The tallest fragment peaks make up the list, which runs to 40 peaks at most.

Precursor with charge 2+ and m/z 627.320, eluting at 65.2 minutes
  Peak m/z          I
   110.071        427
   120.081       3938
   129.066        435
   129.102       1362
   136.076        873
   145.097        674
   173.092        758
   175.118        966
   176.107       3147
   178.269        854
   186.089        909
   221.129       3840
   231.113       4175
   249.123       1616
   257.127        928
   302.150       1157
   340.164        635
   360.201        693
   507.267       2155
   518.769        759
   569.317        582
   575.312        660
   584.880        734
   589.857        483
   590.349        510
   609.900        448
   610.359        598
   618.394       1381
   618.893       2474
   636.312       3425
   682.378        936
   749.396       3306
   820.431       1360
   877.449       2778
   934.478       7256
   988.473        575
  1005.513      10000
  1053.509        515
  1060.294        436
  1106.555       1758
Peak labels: y10 (1005.51); y9 (934.48); b2-18 (231.11); Imm-F (120.08); a2 (221.13); y5 (636.31); y6 (749.40); y8 (877.45); y4 (507.27); y11 (1106.56); b2 (249.12); y7 (820.43); b3-18 (302.15); y1 (175.12); AGGA internal (257.13); GQ internal (186.09); TA internal (173.09); y3 (360.20); TA-28 internal (145.10); y10-17 (988.47); AG internal (129.07)
Peptide candidates: {"FTAGGAIEFGQR": "99%"}
Modified residues: none
Molecular formula: C56H84N16O17
Calculated mass: 1252.6200 Da
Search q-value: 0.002
Protein match: WW domain-binding protein 2 (WBP2, Q969T9)
Species: Homo sapiens
Order not fixed by the main ion series: G10-Q11

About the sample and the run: The sample analysed here came from Homo sapiens. Cell lysis, HLA class I capture with W6/32 or HLA-DR capture with L243 on Protein A Sepharose, acetic acid elution, MWCO filtration, C18 StageTip desalting; nanoLC-MS/MS on in-house C18 columns, Orbitrap Elite (patients) or Fusion Lumos (cell lines). The sample: clinical group: acute myeloid leukemia; extract: HLA-bound peptides (immunoprecipitation). Enzyme: none (no digestion step). Fragmentation was done with HCD.